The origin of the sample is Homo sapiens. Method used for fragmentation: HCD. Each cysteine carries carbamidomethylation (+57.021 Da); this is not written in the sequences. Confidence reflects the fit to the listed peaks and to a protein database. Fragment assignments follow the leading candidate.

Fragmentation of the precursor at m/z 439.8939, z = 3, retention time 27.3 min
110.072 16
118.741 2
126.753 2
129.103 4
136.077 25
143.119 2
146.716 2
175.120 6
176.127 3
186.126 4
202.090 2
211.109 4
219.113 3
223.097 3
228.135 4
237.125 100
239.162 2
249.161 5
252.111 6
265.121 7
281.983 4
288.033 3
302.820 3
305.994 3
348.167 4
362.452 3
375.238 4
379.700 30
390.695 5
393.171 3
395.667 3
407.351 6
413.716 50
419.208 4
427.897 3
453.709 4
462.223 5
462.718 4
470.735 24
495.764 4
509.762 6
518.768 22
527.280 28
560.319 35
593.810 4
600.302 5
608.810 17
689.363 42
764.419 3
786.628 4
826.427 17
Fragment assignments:
- y1 +R, 175.120
- y3 +LS, 375.238
- y5 +GQ, 560.319
- y6 +E, 689.363
- y7 +H, 826.427
- y7²⁺, 413.716
- y8²⁺ +N, 470.735
- y9²⁺ +L, 527.280
- y10²⁺ +Y, 608.810
- b2 +TY, 265.121
- y8-NH3²⁺, 462.223
- y9-NH3²⁺, 518.768
- y10-NH3²⁺, 600.302
- a2, 237.125
- int. LN, 228.135
- int. NH, 252.111
- imm. H, 110.072
- imm. Y, 136.077
Best match: TYLNHEGQLSR
Posterior probability: 99%
Formula: C56H88N18O19
Precursor error: +9.5 ppm
Bonds covered: 8 of 10
Protein: TBC1 domain family member 25 (TBC1D25, Q3MII6)
Protein's organism: Homo sapiens
Observed mass: 1316.660 Da